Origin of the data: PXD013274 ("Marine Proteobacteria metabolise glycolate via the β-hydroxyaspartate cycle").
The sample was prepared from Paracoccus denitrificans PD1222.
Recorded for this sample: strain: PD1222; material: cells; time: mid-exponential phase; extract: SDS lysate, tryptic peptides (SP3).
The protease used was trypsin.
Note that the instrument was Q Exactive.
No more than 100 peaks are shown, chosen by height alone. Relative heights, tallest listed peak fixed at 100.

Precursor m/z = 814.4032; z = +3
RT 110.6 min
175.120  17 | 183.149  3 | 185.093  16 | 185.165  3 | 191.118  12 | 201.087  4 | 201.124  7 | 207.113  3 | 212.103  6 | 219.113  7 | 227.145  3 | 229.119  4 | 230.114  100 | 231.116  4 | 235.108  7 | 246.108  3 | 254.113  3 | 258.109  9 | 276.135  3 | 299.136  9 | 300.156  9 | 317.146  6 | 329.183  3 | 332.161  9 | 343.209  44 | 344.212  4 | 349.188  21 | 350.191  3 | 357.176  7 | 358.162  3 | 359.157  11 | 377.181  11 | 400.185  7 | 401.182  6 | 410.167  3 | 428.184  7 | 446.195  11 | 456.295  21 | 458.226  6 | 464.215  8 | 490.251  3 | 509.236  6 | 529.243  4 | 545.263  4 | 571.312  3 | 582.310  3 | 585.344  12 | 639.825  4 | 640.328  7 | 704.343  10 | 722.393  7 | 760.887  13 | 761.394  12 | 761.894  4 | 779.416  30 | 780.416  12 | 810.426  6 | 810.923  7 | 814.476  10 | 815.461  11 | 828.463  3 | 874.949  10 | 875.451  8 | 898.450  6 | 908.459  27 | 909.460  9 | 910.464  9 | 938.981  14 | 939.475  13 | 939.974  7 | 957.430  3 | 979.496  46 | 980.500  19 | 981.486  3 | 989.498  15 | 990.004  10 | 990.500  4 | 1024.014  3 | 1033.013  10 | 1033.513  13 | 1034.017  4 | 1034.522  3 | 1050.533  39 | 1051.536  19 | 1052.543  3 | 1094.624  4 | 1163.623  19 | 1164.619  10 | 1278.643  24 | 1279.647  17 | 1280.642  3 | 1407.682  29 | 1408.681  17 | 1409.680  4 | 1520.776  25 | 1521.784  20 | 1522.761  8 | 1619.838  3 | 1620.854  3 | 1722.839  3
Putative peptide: TGAFSTGAEVLEDLAAEGHELPAR (almost certain, 99%)
Modified residues: none
Error: +0.3 ppm
Cleavages seen: 20 of 23
Protein's organism: Paracoccus denitrificans
Order taken from the database: T1-A3, P22-A23
Fragment ions: 175.120 is y1, 343.209 is y3, 456.295 is y4, 585.344 is y5, 722.393 is y6, 779.416 is y7, 908.459 is y8, 979.496 is y9, 490.251 is y9^2+, 1050.533 is y10, 1163.623 is y11, 582.310 is y11^2+, 1278.643 is y12, 639.825 is y12^2+, 1407.682 is y13, 704.343 is y13^2+, 1520.776 is y14, 760.887 is y14^2+, 1619.838 is y15, 810.426 is y15^2+, 874.949 is y16^2+, 910.464 is y17^2+, 938.981 is y18^2+, 989.498 is y19^2+, 1033.013 is y20^2+, 230.114 is b3, 377.181 is b4, 464.215 is b5, 1024.014 is y20-18^2+, 212.103 is b3-18, 349.188 is a4, 191.118 is AF-28 internal, 201.087 is AE internal, 201.124 is EV-28 internal, 207.113 is FS-28 internal, 219.113 is AF internal, 229.119 is EV internal, 235.108 is FS internal, 246.108 is STG internal, 258.109 is GAE internal, 276.135 is GAF internal, 300.156 is AEV internal, 317.146 is STGA internal, 357.176 is GAEV internal, 358.162 is LED internal, 359.157 is TGAE internal, 231.116 is b3 isotope, 344.212 is y3 isotope, 350.191 is a4 isotope, 761.394 is y14^2+ isotope, 761.894 is y14^2+ 2nd isotope, 780.416 is y7 isotope, 810.923 is y15^2+ isotope, 875.451 is y16^2+ isotope, 909.460 is y8 isotope, 939.475 is y18^2+ isotope, 939.974 is y18^2+ 2nd isotope, 980.500 is y9 isotope, 990.004 is y19^2+ isotope, 990.500 is y19^2+ 2nd isotope, 1033.513 is y20^2+ isotope, 1034.017 is y20^2+ 2nd isotope, 1034.522 is y20^2+ 3rd isotope, 1051.536 is y10 isotope, 1052.543 is y10 2nd isotope, 1164.619 is y11 isotope, 1279.647 is y12 isotope, 1280.642 is y12 2nd isotope, 1408.681 is y13 isotope, 1409.680 is y13 2nd isotope, 1521.784 is y14 isotope, 1620.854 is y15 isotope